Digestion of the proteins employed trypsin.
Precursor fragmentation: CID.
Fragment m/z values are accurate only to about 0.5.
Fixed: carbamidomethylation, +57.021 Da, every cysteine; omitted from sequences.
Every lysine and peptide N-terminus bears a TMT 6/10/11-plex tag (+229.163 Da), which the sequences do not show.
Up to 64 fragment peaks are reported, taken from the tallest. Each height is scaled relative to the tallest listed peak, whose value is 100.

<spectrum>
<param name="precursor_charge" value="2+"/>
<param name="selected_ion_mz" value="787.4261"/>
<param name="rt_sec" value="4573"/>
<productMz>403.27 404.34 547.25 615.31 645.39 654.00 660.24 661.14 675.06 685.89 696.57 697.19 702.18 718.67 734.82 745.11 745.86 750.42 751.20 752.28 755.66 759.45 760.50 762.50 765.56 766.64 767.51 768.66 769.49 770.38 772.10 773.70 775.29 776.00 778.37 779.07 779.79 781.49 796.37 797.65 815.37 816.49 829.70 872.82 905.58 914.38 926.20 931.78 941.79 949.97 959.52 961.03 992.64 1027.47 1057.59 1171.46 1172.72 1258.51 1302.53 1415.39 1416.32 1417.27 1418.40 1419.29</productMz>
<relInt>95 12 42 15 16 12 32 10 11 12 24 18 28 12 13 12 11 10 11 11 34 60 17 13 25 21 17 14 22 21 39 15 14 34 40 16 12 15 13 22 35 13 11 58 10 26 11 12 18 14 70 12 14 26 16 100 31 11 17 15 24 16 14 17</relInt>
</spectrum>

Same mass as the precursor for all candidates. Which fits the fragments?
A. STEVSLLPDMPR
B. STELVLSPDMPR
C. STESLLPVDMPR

Answer: B (STELVLSPDMPR). Matching b and y ions: 7 for A, 13 for B and 5 for C.

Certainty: 99%
Assigned peaks: 403.27 (y3+), 404.34 (y3+ iso1), 547.25 (b3+), 615.31 (y5+), 660.24 (b4+), 661.14 (b4+ iso1), 702.18 (y6+), 759.45 (b5+), 760.50 (b5+ iso1), 778.37 (prec-H2O++), 815.37 (y7+), 816.49 (y7+ iso1), 914.38 (y8+), 959.52 (b7+), 1027.47 (y9+), 1171.46 (b9+), 1302.53 (b10+)